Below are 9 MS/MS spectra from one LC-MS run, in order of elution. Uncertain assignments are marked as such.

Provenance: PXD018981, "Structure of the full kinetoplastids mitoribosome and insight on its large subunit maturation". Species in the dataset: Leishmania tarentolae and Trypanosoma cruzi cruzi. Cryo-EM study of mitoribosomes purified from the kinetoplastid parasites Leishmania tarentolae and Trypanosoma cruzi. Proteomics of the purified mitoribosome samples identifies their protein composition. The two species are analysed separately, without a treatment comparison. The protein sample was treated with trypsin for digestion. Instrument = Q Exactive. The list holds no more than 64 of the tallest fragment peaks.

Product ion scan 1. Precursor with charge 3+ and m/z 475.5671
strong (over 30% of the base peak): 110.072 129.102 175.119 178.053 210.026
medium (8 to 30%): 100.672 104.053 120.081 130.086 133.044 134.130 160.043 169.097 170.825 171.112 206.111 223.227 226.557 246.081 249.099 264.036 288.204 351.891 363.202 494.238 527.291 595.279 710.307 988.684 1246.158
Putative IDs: {"LKEAIC[Carbamidomethyl]DTMTSR": 0.90}
Backbone bonds with an ion: 5 of 11
Taxon: Leishmania tarentolae
Observed mass: 1423.679 Da
Order taken from the database: L1-C6, T10-S11
Fragment annotation: 104.05 = Imm-M, 133.04 = Imm-C(cam), 175.12 = y1, 363.20 = y3, 494.24 = y4, 595.28 = y5, 710.31 = y6

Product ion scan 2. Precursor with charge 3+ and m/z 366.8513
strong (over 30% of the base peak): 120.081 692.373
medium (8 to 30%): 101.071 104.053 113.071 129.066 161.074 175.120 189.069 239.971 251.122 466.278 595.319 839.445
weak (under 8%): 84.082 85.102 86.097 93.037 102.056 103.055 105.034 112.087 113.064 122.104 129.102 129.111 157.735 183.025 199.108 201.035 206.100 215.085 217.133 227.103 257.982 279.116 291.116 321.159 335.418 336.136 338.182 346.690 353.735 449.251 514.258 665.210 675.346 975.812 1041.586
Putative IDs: {"AGMFPEKYR": 0.99}
Backbone bonds with an ion: 8 of 8
Taxon: Leishmania tarentolae
Observed mass: 1097.532 Da
Order taken from the database: none
Fragment annotation: 84.08 = Imm-K-NH3, 101.07 = a2, 102.06 = Imm-E, 104.05 = Imm-M, 112.09 = Imm-R-NH3, 120.08 = Imm-F, 129.07 = b2, 161.07 = internal-GM-CO, 175.12 = y1, 189.07 = internal-GM, 199.11 = internal-PE-CO, 227.10 = internal-PE, 251.12 = internal-MF-CO, 279.12 = internal-MF, 321.16 = y2-NH3, 336.14 = internal-GMF, 338.18 = y2, 346.69 = y5++, 449.25 = y3-NH3, 466.28 = y3, 514.26 = y8++, 595.32 = y4, 675.35 = y5-NH3, 692.37 = y5, 839.45 = y6

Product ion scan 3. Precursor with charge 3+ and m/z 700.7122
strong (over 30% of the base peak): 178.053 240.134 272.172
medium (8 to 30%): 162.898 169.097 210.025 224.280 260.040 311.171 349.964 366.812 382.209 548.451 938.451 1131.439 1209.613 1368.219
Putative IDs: {"AAPAAPAAAAKPPVNTVAGSDPR": 0.60}
Observed mass: 2099.115 Da
Fragment annotation: 169.10 = internal-AP, 240.13 = b3, 272.17 = y2, 311.17 = b4, 382.21 = b5, 1209.61 = y12

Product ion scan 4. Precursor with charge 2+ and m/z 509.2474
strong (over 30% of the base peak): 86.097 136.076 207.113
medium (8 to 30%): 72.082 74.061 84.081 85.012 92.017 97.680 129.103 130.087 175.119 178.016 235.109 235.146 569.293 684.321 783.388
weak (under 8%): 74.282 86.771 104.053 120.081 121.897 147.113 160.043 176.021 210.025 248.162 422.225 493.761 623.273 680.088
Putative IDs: {"AYVDFSSTK": 0.99}
Backbone bonds with an ion: 6 of 8
Taxon: Leishmania tarentolae
Observed mass: 1016.480 Da
Order taken from the database: A1-Y2
Fragment annotation: 72.08 = Imm-V, 74.06 = Imm-T, 84.08 = Imm-K-NH3, 120.08 = Imm-F, 129.10 = y1-H2O, 130.09 = y1-NH3, 136.08 = Imm-Y, 147.11 = y1, 207.11 = a2, 235.11 = b2, 248.16 = y2, 422.23 = y4, 569.29 = y5, 684.32 = y6, 783.39 = y7

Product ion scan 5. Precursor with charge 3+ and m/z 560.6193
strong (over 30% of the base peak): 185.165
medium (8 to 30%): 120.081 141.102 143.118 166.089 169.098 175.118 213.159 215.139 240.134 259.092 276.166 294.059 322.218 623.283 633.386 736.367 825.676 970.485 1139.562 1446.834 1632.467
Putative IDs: {"VLEEAPAPHLSMETR": 0.90}
Backbone bonds with an ion: 6 of 14
Taxon: Leishmania tarentolae
Observed mass: 1678.836 Da
Order taken from the database: V1-L2, E3-A7, P8-H9, S11-E13
Fragment annotation: 141.10 = internal-AP-CO, 169.10 = internal-AP, 175.12 = y1, 185.17 = a2, 213.16 = b2, 240.13 = internal-APA, 259.09 = internal-EE, 276.17 = y2, 623.28 = y5, 736.37 = y6, 970.49 = y8

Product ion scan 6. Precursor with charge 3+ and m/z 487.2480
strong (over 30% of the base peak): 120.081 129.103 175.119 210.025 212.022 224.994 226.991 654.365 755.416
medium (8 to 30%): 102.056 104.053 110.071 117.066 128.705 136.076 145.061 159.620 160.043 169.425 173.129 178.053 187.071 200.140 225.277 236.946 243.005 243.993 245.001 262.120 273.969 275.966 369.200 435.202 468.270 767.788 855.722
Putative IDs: {"GSGEFNLTSVVGHR": 0.90}
Backbone bonds with an ion: 6 of 13
Taxon: Leishmania tarentolae
Observed mass: 1458.722 Da
Order taken from the database: G1-S2, G3-L7, S9-V10, G12-H13
Fragment annotation: 102.06 = Imm-E, 110.07 = Imm-H, 117.07 = a2, 120.08 = Imm-F, 145.06 = b2, 175.12 = y1, 369.20 = y3, 468.27 = y4, 654.37 = y6, 755.42 = y7

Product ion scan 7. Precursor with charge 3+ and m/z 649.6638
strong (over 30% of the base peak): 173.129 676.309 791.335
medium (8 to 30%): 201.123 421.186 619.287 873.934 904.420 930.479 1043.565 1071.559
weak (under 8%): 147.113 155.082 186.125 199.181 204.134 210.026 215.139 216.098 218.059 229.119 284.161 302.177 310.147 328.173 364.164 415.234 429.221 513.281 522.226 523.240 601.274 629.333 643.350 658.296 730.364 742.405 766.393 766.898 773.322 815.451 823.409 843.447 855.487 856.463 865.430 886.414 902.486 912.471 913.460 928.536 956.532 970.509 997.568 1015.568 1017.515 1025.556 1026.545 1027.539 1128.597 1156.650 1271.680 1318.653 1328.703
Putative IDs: {"SLTNGRPGFIIDGPTGC[Carbamidomethyl]GK": 0.99}
Backbone bonds with an ion: 13 of 18
Taxon: Leishmania tarentolae
Observed mass: 1945.970 Da
Order taken from the database: S1-L2, G5-R6, P7-F9, P14-T15
Fragment annotation: 147.11 = y1, 155.08 = internal-PG, 173.13 = a2, 186.13 = y2-H2O, 201.12 = b2, 204.13 = y2, 215.14 = internal-LT, 216.10 = internal-TN, 218.06 = internal-GC[Carbamidomethyl], 229.12 = internal-ID, 284.16 = b3-H2O, 310.15 = y6++, 328.17 = internal-NGR, 364.16 = y3, 415.23 = internal-PGFI, 421.19 = y4, 429.22 = internal-TNGR, 513.28 = b10-H2O++, 601.27 = y6-H2O, 619.29 = y6, 629.33 = b6, 643.35 = internal-PGFIID, 658.30 = y7-H2O, 676.31 = y7, 766.39 = y15++, 766.90 = y15++ 13C, 773.32 = y8-H2O, 791.34 = y8, 823.41 = y16++, 873.93 = y17++, 886.41 = y9-H2O, 902.49 = a9, 904.42 = y9, 912.47 = b9-H2O, 913.46 = b9-NH3, 930.48 = b9, 1015.57 = a10, 1025.56 = b10-H2O, 1026.55 = b10-NH3, 1027.54 = b10-NH3 13C, 1043.57 = b10, 1156.65 = b11, 1271.68 = b12, 1318.65 = y13, 1328.70 = b13

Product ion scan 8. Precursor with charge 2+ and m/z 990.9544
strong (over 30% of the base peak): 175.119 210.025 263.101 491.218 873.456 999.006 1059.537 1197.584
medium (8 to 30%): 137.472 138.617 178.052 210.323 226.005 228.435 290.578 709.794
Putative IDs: {"DFIDYMHWGKEQGQAR": 0.90}
Backbone bonds with an ion: 5 of 15
Taxon: Leishmania tarentolae
Observed mass: 1979.894 Da
Order taken from the database: D1-F2, I3-D4, Y5-H7, G9-A15
Fragment annotation: 175.12 = y1, 263.10 = b2, 491.22 = b4, 873.46 = y8, 1059.54 = y9

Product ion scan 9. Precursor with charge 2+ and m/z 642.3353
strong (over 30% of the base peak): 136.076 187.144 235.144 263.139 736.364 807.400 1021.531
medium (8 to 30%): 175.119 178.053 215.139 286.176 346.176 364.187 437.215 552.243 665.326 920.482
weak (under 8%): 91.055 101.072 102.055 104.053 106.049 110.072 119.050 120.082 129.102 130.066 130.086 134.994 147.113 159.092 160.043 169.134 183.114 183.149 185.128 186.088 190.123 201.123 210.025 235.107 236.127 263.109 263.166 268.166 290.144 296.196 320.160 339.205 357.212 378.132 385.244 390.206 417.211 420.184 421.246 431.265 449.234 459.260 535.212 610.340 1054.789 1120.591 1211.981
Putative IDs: {"YVTLAAIDFDR": 0.99}
Backbone bonds with an ion: 10 of 10
Taxon: Leishmania tarentolae
Observed mass: 1282.656 Da
Order taken from the database: none
Fragment annotation: 120.08 = Imm-F, 136.08 = Imm-Y, 175.12 = y1, 183.11 = internal-VT-H2O, 185.13 = internal-LA, 187.14 = internal-TL-CO, 201.12 = internal-VT, 215.14 = internal-TL, 235.14 = a2, 263.14 = b2, 268.17 = internal-TLA-H2O, 286.18 = internal-TLA, 290.14 = y2, 346.18 = b3-H2O, 357.21 = internal-TLAA, 364.19 = b3, 378.13 = internal-DFD, 385.24 = internal-VTLA, 420.18 = y3-NH3, 437.22 = y3, 459.26 = b4-H2O, 535.21 = y4-NH3, 552.24 = y4, 665.33 = y5, 736.36 = y6, 807.40 = y7, 920.48 = y8, 1021.53 = y9, 1120.59 = y10